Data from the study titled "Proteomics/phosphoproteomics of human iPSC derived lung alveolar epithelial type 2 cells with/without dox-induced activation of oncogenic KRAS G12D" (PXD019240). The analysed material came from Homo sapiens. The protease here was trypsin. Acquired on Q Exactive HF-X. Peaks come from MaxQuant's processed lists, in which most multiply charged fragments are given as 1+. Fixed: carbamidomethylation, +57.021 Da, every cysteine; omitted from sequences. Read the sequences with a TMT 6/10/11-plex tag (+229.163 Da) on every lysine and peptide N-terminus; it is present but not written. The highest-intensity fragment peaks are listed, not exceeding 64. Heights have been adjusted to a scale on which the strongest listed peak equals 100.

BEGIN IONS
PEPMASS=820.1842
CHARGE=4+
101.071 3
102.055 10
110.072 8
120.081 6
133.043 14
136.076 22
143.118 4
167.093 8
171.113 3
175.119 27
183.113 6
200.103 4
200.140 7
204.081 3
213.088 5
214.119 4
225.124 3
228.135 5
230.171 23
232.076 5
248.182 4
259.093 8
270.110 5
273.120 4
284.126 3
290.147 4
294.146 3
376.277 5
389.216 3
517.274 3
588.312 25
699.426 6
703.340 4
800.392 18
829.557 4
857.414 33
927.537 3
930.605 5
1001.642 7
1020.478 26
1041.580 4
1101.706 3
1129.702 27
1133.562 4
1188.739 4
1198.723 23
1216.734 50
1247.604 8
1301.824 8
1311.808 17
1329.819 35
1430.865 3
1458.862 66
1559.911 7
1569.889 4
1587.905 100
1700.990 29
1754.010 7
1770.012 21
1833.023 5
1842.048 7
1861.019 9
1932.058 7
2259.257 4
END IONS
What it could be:
1. EKITAQSIEELCAVNLYGPDAQVDR	0.99
Elemental formula: C136[13C]8H235N35[15N]2O47S | Calculated monoisotopic mass: 3276.7066 Da | Error: +0.3 ppm | Share of listed intensity explained: 88% | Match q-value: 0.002 | Protein: DNA-dependent protein kinase catalytic subunit (PRKDC, P78527) | Residues: 1421-1445 | Species: Homo sapiens | Measured neutral mass: 3276.708 Da | Order taken from the database: E1-I3
Explained peaks:
175.119 y1
290.147 y2
389.216 y3
517.274 y4
588.312 y5
703.340 y6
800.392 y7
857.414 y8
1020.478 y9
1133.562 y10
1247.604 y11
829.557 b3
930.605 b4
1001.642 b5
1129.702 b6
1216.734 b7
1329.819 b8
1458.862 b9
1587.905 b10
1700.990 b11
1861.019 b12
1932.058 b13
273.120 y2-NH3
1198.723 b7-H2O
1311.808 b8-H2O
1569.889 b10-H2O
1101.706 a6
1188.739 a7
1301.824 a8
1430.865 a9
1559.911 a10
1833.023 a12
143.118 AV-CO internal
171.113 AV internal
200.103 AQ internal
200.140 NL-CO internal
204.081 CA-CO internal
213.088 PD internal
214.119 VN internal
228.135 NL internal
232.076 CA internal
259.093 EE internal
270.110 GPD internal
284.126 PDA internal
101.071 imm(Q)
102.055 imm(E)
133.043 imm(C(cam))
136.076 imm(Y)
230.171 tag ion